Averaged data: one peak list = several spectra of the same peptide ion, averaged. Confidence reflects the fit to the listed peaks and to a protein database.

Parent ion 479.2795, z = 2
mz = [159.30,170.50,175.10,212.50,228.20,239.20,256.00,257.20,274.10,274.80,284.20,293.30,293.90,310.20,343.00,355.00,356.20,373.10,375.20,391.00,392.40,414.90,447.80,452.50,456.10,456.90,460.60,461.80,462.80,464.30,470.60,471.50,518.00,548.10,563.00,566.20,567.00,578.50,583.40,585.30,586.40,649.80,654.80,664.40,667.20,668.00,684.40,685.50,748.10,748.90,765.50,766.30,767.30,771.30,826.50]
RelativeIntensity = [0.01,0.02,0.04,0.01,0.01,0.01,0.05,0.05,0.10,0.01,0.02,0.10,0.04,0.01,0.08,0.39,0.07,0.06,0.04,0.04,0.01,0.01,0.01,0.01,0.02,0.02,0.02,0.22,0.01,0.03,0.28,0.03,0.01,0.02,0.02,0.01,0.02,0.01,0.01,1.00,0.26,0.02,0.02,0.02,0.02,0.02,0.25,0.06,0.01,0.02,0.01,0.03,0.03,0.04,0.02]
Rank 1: WSVPLTVR
P(correct): 0.99
Runners-up: none found
Modifications: none
Chemical formula: C45H72N12O11
Intensity explained: 68%
Backbone bonds with an ion: 5 of 7
Matched peaks:
m/z 175.10: y1
m/z 375.20: y3
m/z 585.30: y5
m/z 293.30: y5²⁺
m/z 684.40: y6
m/z 343.00: y6²⁺
m/z 771.30: y7
m/z 373.10: b3
m/z 257.20: y2-NH3
m/z 284.20: y5-H2O²⁺
m/z 256.00: b2-H2O
m/z 355.00: b3-H2O
m/z 274.10: b2 or y2
m/z 586.40: y5 isotope
m/z 685.50: y6 isotope

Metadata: Organism(s): Escherichia coli. Tandem mass spectra were obtained by CID. MS2 resolution: low (0.5 m/z tolerance).